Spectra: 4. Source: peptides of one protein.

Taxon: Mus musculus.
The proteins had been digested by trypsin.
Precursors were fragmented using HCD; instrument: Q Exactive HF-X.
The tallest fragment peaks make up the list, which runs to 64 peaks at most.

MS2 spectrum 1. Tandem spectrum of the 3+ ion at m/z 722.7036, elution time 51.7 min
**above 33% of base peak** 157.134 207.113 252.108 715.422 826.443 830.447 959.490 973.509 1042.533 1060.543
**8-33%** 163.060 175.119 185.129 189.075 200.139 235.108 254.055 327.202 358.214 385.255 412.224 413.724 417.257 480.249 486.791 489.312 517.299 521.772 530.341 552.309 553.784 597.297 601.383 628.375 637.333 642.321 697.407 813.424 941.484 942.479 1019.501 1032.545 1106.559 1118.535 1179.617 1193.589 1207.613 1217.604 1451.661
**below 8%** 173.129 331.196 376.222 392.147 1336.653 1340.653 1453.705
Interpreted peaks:
| m/z | ion |
|---|---|
| 417.257 | y4 |
| 530.341 | y5 |
| 601.383 | y6 |
| 715.422 | y7 |
| 358.214 | y7^2 |
| 830.447 | y8 |
| 959.490 | y9 |
| 480.249 | y9^2 |
| 1106.559 | y10 |
| 553.784 | y10^2 |
| 1193.589 | y11 |
| 597.297 | y11^2 |
| 1340.653 | y12 |
| 185.129 | b2 |
| 826.443 | b7 |
| 413.724 | b7^2 |
| 973.509 | b8 |
| 1060.543 | b9 |
| 1207.613 | b10 |
| 1336.653 | b11 |
| 813.424 | y8-NH3 |
| 941.484 | y9-H2O |
| 1042.533 | b9-H2O |
| 521.772 | b9-H2O^2 |
| 157.134 | a2 |
| 1032.545 | a9 |
| 1179.617 | a10 |
| 207.113 | internal FS-CO |
| 235.108 | internal FS |
| 392.147 | internal FED |
Peptide matches:
#1 AIIRENEFSFEDNAIRGGK | confident

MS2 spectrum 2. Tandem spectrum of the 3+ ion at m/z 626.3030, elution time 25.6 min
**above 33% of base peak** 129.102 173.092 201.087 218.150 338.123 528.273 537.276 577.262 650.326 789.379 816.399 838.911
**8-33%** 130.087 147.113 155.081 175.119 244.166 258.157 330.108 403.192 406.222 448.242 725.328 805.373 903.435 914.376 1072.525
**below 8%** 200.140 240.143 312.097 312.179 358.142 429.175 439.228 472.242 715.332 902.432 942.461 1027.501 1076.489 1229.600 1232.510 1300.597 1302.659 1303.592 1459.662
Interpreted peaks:
| m/z | ion |
|---|---|
| 147.113 | y1 |
| 218.150 | y2 |
| 448.242 | y4 |
| 805.373 | y7 |
| 403.192 | y7^2 |
| 725.328 | y12^2 |
| 789.379 | y13^2 |
| 838.911 | y14^2 |
| 903.435 | y15^2 |
| 201.087 | b2 |
| 472.242 | b8^2 |
| 1072.525 | b9 |
| 715.332 | b12^2 |
| 129.102 | y1-H2O |
| 130.087 | y1-NH3 |
| 200.140 | y2-H2O |
| 1303.592 | y11-NH3 |
| 173.092 | a2 |
| 240.143 | internal RT-H2O |
| 258.157 | internal RT |
| 358.142 | internal EPM |
Peptide matches:
#1 AEVKERTEEPMETEAK | confident

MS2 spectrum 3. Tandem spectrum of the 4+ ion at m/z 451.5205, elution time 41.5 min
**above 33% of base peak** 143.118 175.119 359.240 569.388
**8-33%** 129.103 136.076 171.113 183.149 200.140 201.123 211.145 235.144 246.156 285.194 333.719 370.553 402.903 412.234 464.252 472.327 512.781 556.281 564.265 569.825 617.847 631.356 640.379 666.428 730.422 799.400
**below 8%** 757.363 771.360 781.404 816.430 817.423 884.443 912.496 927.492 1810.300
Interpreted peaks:
| m/z | ion |
|---|---|
| 175.119 | y1 |
| 246.156 | y2 |
| 359.240 | y3 |
| 472.327 | y4 |
| 285.194 | y5^2 |
| 666.428 | y6 |
| 333.719 | y6^2 |
| 171.113 | b2 |
| 556.281 | b5 |
| 799.400 | b7 |
| 927.492 | b8 |
| 464.252 | b8^2 |
| 512.781 | b9^2 |
| 617.847 | b11^2 |
| 412.234 | b11^3 |
| 730.422 | y13-NH3^2 |
| 781.404 | b7-H2O |
| 143.118 | a2 |
| 183.149 | internal PL-CO |
| 211.145 | internal PL |
Peptide matches:
#1 GLRNDKDKPLPPLLAR | confident

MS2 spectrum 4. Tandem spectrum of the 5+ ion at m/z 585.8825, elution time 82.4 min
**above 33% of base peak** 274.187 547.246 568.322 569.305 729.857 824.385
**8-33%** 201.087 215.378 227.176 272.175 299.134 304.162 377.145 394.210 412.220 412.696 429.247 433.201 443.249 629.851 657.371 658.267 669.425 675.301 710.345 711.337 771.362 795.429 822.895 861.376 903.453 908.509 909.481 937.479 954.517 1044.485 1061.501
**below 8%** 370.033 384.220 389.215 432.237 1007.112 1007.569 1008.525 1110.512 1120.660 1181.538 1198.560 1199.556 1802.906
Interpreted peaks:
| m/z | ion |
|---|---|
| 304.162 | y2 |
| 433.201 | y3 |
| 547.246 | y4 |
| 675.301 | y5 |
| 861.376 | y6 |
| 1061.501 | y8 |
| 1198.560 | y9 |
| 771.362 | y12^2 |
| 432.237 | b3 |
| 710.345 | b5 |
| 824.385 | b6 |
| 412.696 | b6^2 |
| 937.479 | b7 |
| 1008.525 | b8 |
| 658.267 | y5-NH3 |
| 1044.485 | y8-NH3 |
| 1181.538 | y9-NH3 |
| 909.481 | a7 |
| 377.145 | internal DGGF |
| 1199.556 | y9 isotope |
Peptide matches:
#1 QRFMFNIADGGFTELHSLWQNEER | confident

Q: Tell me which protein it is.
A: Chromodomain-helicase-DNA-binding protein 4 (Chd4, Q6PDQ2).